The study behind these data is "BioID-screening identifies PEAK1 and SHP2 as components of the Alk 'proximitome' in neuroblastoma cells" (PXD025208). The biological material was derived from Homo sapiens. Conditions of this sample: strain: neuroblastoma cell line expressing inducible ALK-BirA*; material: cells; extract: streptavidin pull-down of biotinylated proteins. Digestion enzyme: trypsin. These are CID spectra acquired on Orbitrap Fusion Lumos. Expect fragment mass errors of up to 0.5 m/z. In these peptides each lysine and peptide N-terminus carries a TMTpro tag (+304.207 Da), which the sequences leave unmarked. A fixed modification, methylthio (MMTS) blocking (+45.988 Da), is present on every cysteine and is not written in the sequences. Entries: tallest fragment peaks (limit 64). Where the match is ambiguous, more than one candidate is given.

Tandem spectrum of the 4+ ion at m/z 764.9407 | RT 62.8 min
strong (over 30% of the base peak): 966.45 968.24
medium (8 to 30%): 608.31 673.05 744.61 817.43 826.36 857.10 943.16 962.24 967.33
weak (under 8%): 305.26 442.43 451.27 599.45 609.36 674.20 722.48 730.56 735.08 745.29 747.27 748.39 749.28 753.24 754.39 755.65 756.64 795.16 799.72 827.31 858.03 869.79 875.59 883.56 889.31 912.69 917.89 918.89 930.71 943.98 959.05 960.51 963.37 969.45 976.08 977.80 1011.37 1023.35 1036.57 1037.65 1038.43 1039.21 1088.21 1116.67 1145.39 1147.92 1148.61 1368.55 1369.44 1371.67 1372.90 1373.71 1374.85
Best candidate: STDFAPIKEDFGQEKK
Assignment confidence: 0.99
Calculated monoisotopic mass: 3055.7336 Da; Precursor error: +0.0 ppm; Intensity explained: 37%; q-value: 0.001; Precursor neutral mass: 3055.734 Da; Order not fixed by the main ion series: S1-D3, F4-A5, P6-I7
Assigned peaks:
442.43,y2++
451.27,y1
599.45,y5++
608.31,b3
609.36,b3 M+1
673.05,y6++
730.56,y7++
735.08,b8++
744.61,y11+++
795.16,y8++
799.72,b9++
817.43,y13+++
826.36,b5
827.31,b5 M+1
857.10,b10++
930.71,b11++
959.05,b12++
1011.37,y9++
1023.35,b13++
1036.57,b7
1037.65,b7 M+1